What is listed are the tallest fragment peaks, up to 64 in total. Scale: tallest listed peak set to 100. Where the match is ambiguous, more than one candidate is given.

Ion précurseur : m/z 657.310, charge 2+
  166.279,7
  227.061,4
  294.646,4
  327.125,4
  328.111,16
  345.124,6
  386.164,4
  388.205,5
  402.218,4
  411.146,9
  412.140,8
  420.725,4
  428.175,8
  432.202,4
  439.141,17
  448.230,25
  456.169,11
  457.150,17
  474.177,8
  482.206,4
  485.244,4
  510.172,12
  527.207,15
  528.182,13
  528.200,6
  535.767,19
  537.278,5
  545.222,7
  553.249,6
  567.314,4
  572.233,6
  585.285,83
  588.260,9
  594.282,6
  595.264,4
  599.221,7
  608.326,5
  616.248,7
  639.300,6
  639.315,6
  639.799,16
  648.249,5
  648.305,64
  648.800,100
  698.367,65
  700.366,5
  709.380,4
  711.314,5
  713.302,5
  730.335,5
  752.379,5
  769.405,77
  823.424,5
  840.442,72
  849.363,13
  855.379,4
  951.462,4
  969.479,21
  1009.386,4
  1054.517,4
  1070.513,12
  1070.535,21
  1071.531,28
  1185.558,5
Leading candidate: QDTEAALHC[Carbamidomethyl]LR
Estimated confidence: 99%
Modified residues: carbamidomethylation on C9
Elemental formula: C53H88N18O19S
Monoisotopic mass: 1312.6194 Da
Share of listed intensity explained: 78%
Bonds covered: 8 of 10
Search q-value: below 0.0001
Precursor neutral mass: 1312.605 Da
Assignments:
- b2-NH3, 227.06
- b3-H2O, 327.13
- b3-NH3, 328.11
- y7++, 420.73
- y3, 448.23
- b4-H2O, 456.17
- b4-NH3, 457.15
- b4, 474.18
- y8++, 485.24
- b5-H2O, 527.21
- b5-NH3, 528.18
- y9++, 535.77
- b5, 545.22
- y4, 585.29
- a6, 588.26
- b6-NH3, 599.22
- b6, 616.25
- precursor-H2O++, 648.31
- precursor-NH3++, 648.80
- y5, 698.37
- b7-H2O, 711.31
- y6-NH3, 752.38
- y6, 769.41
- y7-NH3, 823.42
- y7, 840.44
- b8-NH3, 849.36
- y8-H2O, 951.46
- y8, 969.48
- b9-NH3, 1009.39
- y9, 1070.54
- y9 M+1, 1071.53
- y10, 1185.56

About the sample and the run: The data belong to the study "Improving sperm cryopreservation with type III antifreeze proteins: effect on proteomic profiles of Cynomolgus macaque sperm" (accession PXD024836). Sample details: organism: Macaca fascicularis; material: sperm. The enzyme used for digestion was trypsin. Acquisition was done on timsTOF Pro.